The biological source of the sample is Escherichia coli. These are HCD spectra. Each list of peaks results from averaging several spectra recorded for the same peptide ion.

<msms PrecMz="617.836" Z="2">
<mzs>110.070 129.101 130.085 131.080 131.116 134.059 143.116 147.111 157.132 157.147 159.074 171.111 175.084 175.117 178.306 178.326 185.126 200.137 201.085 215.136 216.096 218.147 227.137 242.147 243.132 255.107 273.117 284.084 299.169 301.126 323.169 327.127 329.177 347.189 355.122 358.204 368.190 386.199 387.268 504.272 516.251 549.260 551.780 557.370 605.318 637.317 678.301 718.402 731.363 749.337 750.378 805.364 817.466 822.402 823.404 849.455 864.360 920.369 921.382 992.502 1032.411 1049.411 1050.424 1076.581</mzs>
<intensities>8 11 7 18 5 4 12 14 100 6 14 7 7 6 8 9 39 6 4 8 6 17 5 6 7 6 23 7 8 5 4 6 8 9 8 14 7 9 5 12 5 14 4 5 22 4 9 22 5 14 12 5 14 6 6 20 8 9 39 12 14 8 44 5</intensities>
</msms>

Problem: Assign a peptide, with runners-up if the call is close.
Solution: SAGGIV[Dioxidation]LTGSAAAK
Certainty: 99%

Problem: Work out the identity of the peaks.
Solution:
  129.10 y(1)-H2O
  130.09 y(1)-NH3
  131.08 a(2)
  147.11 y(1)
  159.07 b(2)
  200.14 y(2)-H2O
  216.10 b(3)
  218.15 y(2)
  255.11 b(4)-H2O
  273.12 b(4)
  299.17 internal-AGGI
  358.20 a(5)
  368.19 b(5)-H2O
  386.20 b(5)
  504.27 y(6)
  605.32 y(7)
  718.40 y(8)
  849.46 y(9)
  1076.58 y(12)